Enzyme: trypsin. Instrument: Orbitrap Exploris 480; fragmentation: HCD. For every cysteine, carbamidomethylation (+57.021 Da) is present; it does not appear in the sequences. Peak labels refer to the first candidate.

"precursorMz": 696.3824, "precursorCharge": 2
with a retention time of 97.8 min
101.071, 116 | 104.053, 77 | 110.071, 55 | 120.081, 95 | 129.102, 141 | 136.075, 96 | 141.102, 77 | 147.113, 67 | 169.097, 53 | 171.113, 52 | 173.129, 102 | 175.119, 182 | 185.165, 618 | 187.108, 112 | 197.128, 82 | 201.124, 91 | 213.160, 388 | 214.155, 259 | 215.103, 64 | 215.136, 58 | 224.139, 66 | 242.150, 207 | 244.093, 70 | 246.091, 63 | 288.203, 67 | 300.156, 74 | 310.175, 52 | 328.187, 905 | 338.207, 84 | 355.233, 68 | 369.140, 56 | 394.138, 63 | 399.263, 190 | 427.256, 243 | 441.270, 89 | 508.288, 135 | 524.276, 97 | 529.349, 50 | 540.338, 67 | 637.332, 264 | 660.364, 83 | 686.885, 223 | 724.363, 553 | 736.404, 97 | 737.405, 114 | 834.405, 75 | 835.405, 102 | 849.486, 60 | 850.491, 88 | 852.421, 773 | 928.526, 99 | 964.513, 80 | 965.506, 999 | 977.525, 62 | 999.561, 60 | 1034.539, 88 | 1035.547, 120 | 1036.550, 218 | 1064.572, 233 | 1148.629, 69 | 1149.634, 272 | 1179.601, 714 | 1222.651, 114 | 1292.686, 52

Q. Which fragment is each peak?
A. 175.119 = y1, 288.203 = y2, 508.288 = y4, 637.332 = y5, 724.363 = y6, 852.421 = y7, 965.506 = y8, 1064.572 = y9, 1179.601 = y10, 1292.686 = y11, 213.160 = b2, 328.187 = b3, 427.256 = b4, 540.338 = b5, 834.405 = y7-H2O, 524.276 = y9-NH3²⁺, 310.175 = b3-H2O, 185.165 = a2, 399.263 = a4, 187.108 = internal DV-CO, 215.103 = internal DV, 441.270 = internal LDVL, 101.071 = Q immonium, 136.075 = Y immonium

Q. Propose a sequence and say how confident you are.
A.
1) VLDVLQSEGYIR (0.99)
Likely interfering peptide: QLLADLVAQQYK, charge 2, m/z 695.39; its peaks: 147.113 = y1, 242.150 = b2, 355.233 = b3, 736.404 = y6, 849.486 = y7, 964.513 = y8, 1035.547 = y9, 1148.629 = y10